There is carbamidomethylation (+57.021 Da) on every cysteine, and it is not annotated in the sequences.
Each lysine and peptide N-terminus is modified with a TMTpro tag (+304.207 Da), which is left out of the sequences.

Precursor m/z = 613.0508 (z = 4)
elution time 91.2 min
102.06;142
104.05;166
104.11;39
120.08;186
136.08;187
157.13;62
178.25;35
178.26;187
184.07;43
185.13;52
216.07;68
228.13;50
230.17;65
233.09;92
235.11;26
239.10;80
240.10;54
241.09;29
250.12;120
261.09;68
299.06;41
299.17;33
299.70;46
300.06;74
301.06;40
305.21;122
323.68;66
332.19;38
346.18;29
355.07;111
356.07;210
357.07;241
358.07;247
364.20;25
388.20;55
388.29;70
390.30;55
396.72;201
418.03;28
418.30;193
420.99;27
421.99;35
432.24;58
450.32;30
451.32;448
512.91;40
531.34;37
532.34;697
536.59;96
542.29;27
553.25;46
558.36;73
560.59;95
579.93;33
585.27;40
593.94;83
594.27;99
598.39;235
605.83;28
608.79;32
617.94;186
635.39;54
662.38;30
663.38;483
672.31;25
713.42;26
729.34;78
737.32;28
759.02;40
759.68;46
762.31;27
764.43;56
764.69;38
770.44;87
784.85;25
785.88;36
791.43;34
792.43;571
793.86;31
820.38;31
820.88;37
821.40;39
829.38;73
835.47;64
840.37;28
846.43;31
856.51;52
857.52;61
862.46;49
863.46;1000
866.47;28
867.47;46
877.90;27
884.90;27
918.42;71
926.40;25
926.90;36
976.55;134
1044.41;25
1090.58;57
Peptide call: LNMEAINYMAADGDFK, carrying a potassium ion in place of a proton (+37.956 Da) at an undetermined site (0.90)
Protein: Galectin-1 (Lgals1, P16045)
Residues: 113-128
Protein's organism: Mus musculus
Fragment matches: imm(E) = 102.06, imm(M) = 104.05, imm(F) = 120.08, imm(Y) = 136.08, AI-CO internal = 157.13, AI internal = 185.13, IN internal = 228.13, ME internal = 261.09, AIN internal = 299.17, y2²⁺ = 299.70, tag ion = 305.21, a1 = 390.30, b1 = 418.30, y1 = 451.32, b2 = 532.34, y2 = 598.39, precursor-NH3⁴⁺ = 608.79, a3 = 635.39, b3 = 663.38, y3 = 713.42, y10²⁺ = 737.32, a4 = 764.43, y4 = 770.44, b4 = 792.43, y11²⁺ = 793.86, y12-H2O²⁺ = 820.38, y12-NH3²⁺ = 820.88, y12²⁺ = 829.38, a5 = 835.47, b5-NH3 = 846.43, b5 = 863.46, y13-H2O²⁺ = 884.90, b6 = 976.55, b7 = 1090.58

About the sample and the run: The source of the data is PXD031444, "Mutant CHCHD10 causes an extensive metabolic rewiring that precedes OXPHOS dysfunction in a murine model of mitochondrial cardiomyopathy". Sample source (organism): Mus musculus. The sample: material: heart. The peptides result from digestion with trypsin. Run on Orbitrap Fusion Lumos, fragmented with HCD.